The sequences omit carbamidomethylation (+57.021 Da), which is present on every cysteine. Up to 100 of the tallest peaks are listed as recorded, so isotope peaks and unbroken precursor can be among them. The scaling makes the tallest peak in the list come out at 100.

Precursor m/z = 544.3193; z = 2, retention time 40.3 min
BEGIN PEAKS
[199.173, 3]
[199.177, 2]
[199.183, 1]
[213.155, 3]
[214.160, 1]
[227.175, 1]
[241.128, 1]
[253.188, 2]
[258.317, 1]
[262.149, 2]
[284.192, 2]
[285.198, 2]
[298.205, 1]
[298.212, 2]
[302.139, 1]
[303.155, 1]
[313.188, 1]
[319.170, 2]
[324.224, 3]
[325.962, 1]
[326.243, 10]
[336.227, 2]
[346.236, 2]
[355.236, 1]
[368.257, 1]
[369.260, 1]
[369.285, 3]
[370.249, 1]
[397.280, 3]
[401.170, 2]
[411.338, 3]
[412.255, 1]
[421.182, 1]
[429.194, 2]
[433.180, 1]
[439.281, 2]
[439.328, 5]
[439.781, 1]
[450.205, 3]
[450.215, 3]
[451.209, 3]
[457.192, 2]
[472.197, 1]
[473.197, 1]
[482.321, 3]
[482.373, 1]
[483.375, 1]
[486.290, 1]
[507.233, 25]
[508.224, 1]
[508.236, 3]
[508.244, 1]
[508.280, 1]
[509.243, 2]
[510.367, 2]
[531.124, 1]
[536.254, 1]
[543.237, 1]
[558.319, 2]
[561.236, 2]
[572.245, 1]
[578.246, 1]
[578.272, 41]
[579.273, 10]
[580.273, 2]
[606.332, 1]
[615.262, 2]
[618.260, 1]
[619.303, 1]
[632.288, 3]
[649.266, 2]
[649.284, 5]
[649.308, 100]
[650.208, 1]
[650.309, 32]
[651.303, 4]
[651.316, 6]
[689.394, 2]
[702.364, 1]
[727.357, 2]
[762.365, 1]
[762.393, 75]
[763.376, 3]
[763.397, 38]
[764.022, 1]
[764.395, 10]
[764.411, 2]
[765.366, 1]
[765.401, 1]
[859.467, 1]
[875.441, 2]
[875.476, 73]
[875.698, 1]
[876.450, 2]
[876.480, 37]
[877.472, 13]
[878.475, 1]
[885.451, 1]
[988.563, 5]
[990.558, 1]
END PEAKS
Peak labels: y2 +SR at 262.149 | y3 +G at 319.170 | y4 +M at 450.215 | y5 +G at 507.233 | y6 +A at 578.272 | y7 +A at 649.308 | y8 +I at 762.393 | y9 +I at 875.476 | y10 +I at 988.563 | b3 +VII at 326.243 | b4 +I at 439.328 | b5 +A at 510.367 | y4-NH3 at 433.180 | y6-NH3 at 561.236 | y7-NH3 at 632.288 | a5 at 482.373 | internal II-CO at 199.183 | internal II at 227.175 | internal IIA at 298.212 | internal IAAG at 313.188 | y5 13C at 508.236 | y5 13C2 at 509.243 | y6 13C at 579.273 | y6 13C2 at 580.273 | y7 13C at 650.309 | y7 13C2 at 651.316 | y8 13C at 763.397 | y8 13C2 at 764.395 | y8 13C3 at 765.401 | y9 13C at 876.480
Possible peptides:
1. VIIIAAGMGSR, 99%
Mods: none; Molecular formula: C47H86N14O13S; Calculated mass: 1086.6219 Da; Precursor mass error: +1.9 ppm; Matched intensity: 79%; Cleavages seen: 9 of 10; From protein: MobA-like NTP transferase domain-containing protein (NEF87_004220, A0ABY6HWM5); Protein positions: 69-79; Species: Candidatus Lokiarchaeum; Order not shown by the fragments: S10-R11

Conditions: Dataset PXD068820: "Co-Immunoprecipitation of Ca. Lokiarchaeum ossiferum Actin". This one is from Candidatus Lokiarchaeum ossiferum. Recorded for this sample: material: formaldehyde-crosslinked cell lysate; treatment: anti-Lokiactin antibody pull-down; extract: immunoprecipitation, on-bead digest. Cleaved with trypsin. The instrument used was timsTOF HT.